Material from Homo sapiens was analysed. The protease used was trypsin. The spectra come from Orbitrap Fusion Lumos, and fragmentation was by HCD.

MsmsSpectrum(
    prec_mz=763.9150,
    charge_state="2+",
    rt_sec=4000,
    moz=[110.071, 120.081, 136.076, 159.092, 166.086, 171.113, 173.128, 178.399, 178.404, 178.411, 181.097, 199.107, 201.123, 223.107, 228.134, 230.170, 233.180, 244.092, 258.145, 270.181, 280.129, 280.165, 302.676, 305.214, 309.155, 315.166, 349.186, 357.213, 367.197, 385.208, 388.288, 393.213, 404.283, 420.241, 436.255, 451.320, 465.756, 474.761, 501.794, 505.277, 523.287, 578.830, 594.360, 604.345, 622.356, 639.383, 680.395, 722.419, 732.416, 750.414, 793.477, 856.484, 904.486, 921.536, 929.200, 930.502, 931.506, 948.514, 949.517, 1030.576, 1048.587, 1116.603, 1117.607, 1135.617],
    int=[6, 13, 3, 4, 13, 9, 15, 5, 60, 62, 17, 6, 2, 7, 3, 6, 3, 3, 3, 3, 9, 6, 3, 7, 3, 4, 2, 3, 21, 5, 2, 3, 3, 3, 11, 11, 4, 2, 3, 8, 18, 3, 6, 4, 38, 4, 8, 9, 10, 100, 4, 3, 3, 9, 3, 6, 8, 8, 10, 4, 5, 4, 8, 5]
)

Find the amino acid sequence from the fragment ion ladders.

Precursor record: m/z 763.9150 | charge 2+ | neutral mass 1525.815 Da.

From the C-terminus, the y series, with water plus one proton (19.018) as its origin:
y1 166.086: +147.068 = F
y2 223.107: +57.021 = G
y3 280.129: +57.022 = G
y4 393.213: +113.084 = L/I
What is left from the last y ion to MH+: 1133.61 = residues left unassigned

With a proton (1.007) as the starting point, the b ladder from the N-terminus reads:
b1 436.255: +435.248 = M with the terminal +304.21
b2 523.287: +87.032 = S
b3 622.356: +99.069 = V
b4 750.414: +128.058 = Q
b6 948.514: +198.100 = possibly P + T (order not shown)

b 948.514 plus y 393.213 differs from the neutral mass plus two protons by 186.10 = possibly S + V (order not shown)

Result: [TMTpro]-MSVQ[gap 198.100][gap 186.10]LGGF, incomplete where a mass is shown. Read L as L or I.

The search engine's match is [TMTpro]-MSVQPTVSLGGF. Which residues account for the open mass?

PT weighs 198.100, for the gap of 198.100.
VS weighs 186.100, for the gap of 186.10.
Calculated mass 1525.814 Da; observed 1525.815 Da.

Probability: 99%
Marked peaks: imm F = 120.081, y1 = 166.086, internal LG = 171.113, internal TV-CO = 173.128, internal PT-H2O = 181.097, internal PT = 199.107, internal TV = 201.123, y2 = 223.107, internal VQ = 228.134, internal SLG = 258.145, y3 = 280.129, tag ion = 305.214, internal SVQ = 315.166, internal VSLG = 357.213, internal PTVS = 385.208, y4 = 393.213, b1 = 436.255, b2-H2O = 505.277, b2 = 523.287, a3 = 594.360, b3-H2O = 604.345, b3 = 622.356, a4 = 722.419, b4 = 750.414, b6-H2O = 930.502, b6 = 948.514, b8-H2O = 1116.603